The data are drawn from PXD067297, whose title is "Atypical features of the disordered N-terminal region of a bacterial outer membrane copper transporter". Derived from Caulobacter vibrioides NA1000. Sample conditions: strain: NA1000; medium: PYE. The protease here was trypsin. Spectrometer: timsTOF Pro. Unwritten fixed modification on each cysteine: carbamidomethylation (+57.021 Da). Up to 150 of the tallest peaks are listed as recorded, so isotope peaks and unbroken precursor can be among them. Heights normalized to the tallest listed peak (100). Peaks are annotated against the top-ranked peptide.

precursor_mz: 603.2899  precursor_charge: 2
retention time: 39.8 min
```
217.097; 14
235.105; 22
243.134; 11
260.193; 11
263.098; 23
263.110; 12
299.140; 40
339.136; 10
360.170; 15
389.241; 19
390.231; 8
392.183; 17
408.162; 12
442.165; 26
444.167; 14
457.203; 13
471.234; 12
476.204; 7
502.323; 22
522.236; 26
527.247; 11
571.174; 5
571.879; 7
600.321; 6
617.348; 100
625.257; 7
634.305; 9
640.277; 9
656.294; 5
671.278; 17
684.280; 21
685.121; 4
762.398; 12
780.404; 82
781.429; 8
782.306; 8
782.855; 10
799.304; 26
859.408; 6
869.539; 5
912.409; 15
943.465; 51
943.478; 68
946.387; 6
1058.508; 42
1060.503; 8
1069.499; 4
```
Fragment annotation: a2 235.105, internal-IE 243.134, y2 260.193, b2 263.098, y3 389.241, internal-YDI 392.183, b3-H2O 408.162, y4 502.323, y5-NH3 600.321, y5 617.348, y6-H2O 762.398, y6 780.404, y7 943.478, b7 946.387, y8 1058.508
Call: FDYYDIEIK
Assignment confidence: 99%
Alternatives: n/a
Mods: none | Chemical formula: C58H80N10O18 | Calculated mass: 1204.5652 Da | Matched intensity: 51% | Cleavages seen: 7 of 8 | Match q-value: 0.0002 | Species: Caulobacter vibrioides | Precursor neutral mass: 1204.565 Da | Cleavage: one end was not made by the enzyme | Order not fixed by the main ion series: I8-K9